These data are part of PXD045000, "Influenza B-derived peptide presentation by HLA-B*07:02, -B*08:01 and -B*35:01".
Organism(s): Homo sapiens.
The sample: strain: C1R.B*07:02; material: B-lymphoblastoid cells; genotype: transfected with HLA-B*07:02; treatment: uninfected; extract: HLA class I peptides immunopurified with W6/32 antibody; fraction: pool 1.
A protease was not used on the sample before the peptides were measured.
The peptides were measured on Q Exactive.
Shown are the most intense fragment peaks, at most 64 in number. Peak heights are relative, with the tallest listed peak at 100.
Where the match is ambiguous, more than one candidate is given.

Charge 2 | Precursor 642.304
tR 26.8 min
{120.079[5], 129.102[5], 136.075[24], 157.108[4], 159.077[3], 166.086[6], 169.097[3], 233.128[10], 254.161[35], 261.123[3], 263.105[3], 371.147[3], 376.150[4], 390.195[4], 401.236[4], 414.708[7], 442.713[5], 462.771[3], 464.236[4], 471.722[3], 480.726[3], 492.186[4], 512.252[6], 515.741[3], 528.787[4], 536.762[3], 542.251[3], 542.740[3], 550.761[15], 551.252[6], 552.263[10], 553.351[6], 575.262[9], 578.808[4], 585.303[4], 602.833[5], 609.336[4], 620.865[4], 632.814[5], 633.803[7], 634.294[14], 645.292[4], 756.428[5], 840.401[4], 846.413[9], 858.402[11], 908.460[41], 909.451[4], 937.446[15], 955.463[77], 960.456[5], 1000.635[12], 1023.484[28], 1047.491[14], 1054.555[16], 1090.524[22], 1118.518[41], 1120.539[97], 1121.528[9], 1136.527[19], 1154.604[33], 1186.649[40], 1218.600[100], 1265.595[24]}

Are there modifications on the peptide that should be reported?
No, none to report.

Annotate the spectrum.
166.086 [y1 +F], 908.460 [y8], 1023.484 [y9 +D], 512.252 [y9++], 1120.539 [y10 +P], 261.123 [b2 +YP], 376.150 [b3 +D], 846.413 [b7], 960.456 [b8 +N], 480.726 [b8++], 1047.491 [b9 +S], 1118.518 [b10 +A], 552.263 [y10-NH3++], 414.708 [b7-H2O++], 471.722 [b8-H2O++], 515.741 [b9-NH3++], 550.761 [b10-H2O++], 551.252 [b10-NH3++], 233.128 [a2], 1090.524 [a10], 633.803 [precursor-NH3++], 120.079 [imm F], 136.075 [imm Y]

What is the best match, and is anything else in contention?
- YPDARDKNSAF: confident

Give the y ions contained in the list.
y1, y8, y9 and y10.

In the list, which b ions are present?
b2, b3, b7, b8, b9 and b10.

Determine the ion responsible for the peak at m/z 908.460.
Peak m/z 908.460 -> y8: the last 8 residues (ARDKNSAF), charge 1+.